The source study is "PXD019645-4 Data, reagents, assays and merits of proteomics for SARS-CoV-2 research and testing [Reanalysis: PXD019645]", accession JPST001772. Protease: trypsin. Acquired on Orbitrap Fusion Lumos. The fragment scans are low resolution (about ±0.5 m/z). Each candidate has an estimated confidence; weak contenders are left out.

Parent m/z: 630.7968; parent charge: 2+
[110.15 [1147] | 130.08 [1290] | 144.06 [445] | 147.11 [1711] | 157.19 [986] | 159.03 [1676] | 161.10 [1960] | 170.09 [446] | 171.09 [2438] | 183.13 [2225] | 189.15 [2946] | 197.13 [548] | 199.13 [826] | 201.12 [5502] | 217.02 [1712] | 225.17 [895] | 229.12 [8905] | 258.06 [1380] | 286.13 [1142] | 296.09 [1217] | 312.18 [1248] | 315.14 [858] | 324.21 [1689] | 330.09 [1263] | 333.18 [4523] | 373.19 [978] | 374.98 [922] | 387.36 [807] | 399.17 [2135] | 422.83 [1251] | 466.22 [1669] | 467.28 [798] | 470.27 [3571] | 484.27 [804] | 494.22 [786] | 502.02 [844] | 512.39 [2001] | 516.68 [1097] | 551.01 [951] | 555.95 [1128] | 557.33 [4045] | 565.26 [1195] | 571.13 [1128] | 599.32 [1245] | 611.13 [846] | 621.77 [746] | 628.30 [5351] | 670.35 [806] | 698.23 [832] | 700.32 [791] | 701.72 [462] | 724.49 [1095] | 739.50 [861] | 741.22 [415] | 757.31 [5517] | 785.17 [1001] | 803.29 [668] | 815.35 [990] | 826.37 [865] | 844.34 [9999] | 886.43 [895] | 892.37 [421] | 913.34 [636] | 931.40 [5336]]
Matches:
  LDTSSEASHWK (99%)
Mods: none | Elemental formula: C54H81N15O20 | Calculated mass: 1259.5782 Da | Share of listed intensity explained: 60% | Cleavages seen: 9 of 10 | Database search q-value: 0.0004 | Observed mass: 1259.579 Da | Stretches of unproven order: L1-D2
Fragment matches: Imm-H = 110.15, y1-NH3 = 130.08, y1 = 147.11, Imm-W = 159.03, a2 = 201.12, b2 = 229.12, b3-H2O = 312.18, b3 = 330.09, y2 = 333.18, b4-H2O = 399.17, y7^2 = 422.83, y8^2 = 466.22, y3 = 470.27, y9^2 = 516.68, y4 = 557.33, prec-H2O^2 = 621.77, y5 = 628.30, y6 = 757.31, y7-H2O = 826.37, y7 = 844.34, y8-H2O = 913.34, y8 = 931.40